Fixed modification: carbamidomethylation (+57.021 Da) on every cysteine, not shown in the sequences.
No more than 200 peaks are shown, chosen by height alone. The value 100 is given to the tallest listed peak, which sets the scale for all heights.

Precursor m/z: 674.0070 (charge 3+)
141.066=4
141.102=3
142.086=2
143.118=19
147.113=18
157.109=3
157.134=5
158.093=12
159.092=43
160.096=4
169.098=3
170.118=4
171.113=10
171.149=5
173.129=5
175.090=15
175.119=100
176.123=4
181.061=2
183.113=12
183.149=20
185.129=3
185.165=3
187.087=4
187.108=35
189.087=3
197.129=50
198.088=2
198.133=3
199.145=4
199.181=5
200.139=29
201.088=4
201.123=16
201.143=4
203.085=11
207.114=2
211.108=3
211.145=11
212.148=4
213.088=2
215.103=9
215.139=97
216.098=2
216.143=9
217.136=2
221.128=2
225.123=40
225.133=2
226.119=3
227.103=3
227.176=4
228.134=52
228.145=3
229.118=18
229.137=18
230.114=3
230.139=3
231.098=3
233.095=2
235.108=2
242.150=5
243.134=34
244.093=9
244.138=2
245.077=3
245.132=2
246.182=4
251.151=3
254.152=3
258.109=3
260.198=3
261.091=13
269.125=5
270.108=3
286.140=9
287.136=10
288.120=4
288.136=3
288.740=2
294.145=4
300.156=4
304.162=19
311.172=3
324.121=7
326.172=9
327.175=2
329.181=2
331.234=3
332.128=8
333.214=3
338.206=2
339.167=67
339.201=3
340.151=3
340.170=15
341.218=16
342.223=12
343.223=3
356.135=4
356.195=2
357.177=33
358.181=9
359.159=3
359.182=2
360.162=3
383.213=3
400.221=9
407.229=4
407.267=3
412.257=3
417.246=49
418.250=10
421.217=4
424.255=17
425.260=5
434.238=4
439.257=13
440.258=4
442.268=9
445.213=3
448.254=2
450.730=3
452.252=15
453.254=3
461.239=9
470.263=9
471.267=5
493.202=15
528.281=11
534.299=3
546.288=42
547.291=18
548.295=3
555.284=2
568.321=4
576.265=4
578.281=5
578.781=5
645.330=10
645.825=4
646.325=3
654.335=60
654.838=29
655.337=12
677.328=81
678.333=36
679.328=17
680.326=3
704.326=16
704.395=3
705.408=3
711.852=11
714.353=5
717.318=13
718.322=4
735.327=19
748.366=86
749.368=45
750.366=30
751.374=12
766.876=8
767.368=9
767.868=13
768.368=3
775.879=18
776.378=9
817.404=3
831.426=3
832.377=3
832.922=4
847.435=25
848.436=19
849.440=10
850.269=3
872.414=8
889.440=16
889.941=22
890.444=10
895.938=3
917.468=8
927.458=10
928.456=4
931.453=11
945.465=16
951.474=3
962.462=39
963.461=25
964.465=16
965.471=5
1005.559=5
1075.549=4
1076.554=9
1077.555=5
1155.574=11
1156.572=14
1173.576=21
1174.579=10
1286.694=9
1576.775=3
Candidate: ELNIQDPLLDVAMELER plus a sodium ion in place of a proton (+21.982 Da), site not determined
Estimated probability: 0.90
Measured neutral mass: 2018.999 Da
Fragment annotation: 143.118 int(VA-CO), 157.109 y1-H2O, 158.093 y1-NH3, 171.113 int(VA), 175.090 int(AM-CO), 175.119 y1, 176.123 y1 isotope, 183.149 int(PL-CO), 187.108 int(DV-CO), 199.181 int(LL-CO), 200.139 int(LN-CO), 201.123 int(LD-CO), 201.143 int(LN-CO) isotope, 203.085 int(AM), 211.145 int(PL), 212.148 int(PL) isotope, 215.103 int(DV), 215.139 a2, 216.143 a2 isotope, 225.123 b2-H2O, 227.176 int(LL), 228.134 int(LN), 229.118 int(LD), 229.137 int(LN) isotope, 230.139 int(LN) 2nd isotope, 233.095 int(ME-CO), 242.150 int(IQ), 243.134 b2, 244.138 b2 isotope, 261.091 int(ME), 286.140 int(DVA), 287.136 y2-NH3, 288.136 y2-NH3 isotope, 304.162 y2, 329.181 a3, 332.128 int(AME), 339.167 y5++, 340.151 b3-NH3, 341.218 int(LNI), 356.195 int(NIQ), 357.177 b3, 358.181 b3 isotope, 359.182 b3 2nd isotope, 400.221 y3-NH3, 417.246 y3, 418.250 y3 isotope, 439.257 int(PLLD), 440.258 int(PLLD) isotope, 442.268 a4, 445.213 int(AMEL), 452.252 b4-H2O, 453.254 b4-H2O isotope, 461.239 int(D[Cation:Na]PLL), 470.263 b4, 471.267 b4 isotope, 493.202 int(NIQD[Cation:Na]), 528.281 y4-H2O, 546.288 y4, 547.291 y4 isotope, 548.295 y4 2nd isotope, 555.284 y14+++, 677.328 y5, 678.333 y5 isotope, 711.852 y12++, 717.318 b6-H2O, 718.322 b6-H2O isotope, 735.327 b6, 748.366 y6, 749.368 y6 isotope, 750.366 y6 2nd isotope, 751.374 y6 3rd isotope, 766.876 y13-H2O++, 767.368 y13-NH3++, 767.868 y13-NH3++ isotope, 768.368 y13-NH3++ 2nd isotope, 775.879 y13++, 776.378 y13++ isotope, 832.377 b7, 847.435 y7, 848.436 y7 isotope, 849.440 y7 2nd isotope, 889.440 y15++, 889.941 y15++ isotope, 890.444 y15++ 2nd isotope, 917.468 a8, 927.458 b8-H2O, 928.456 b8-H2O isotope, 945.465 b8, 962.462 y8, 963.461 y8 isotope, 964.465 y8 2nd isotope, 965.471 y8 3rd isotope, 1075.549 y9, 1155.574 b10-H2O, 1156.572 b10-H2O isotope, 1173.576 b10, 1174.579 b10 isotope

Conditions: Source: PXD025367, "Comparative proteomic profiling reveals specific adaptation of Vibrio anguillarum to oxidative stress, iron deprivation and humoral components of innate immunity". The sample was prepared from Vibrio anguillarum. The enzyme used for digestion was trypsin. Fragmentation: HCD; instrument: Q Exactive.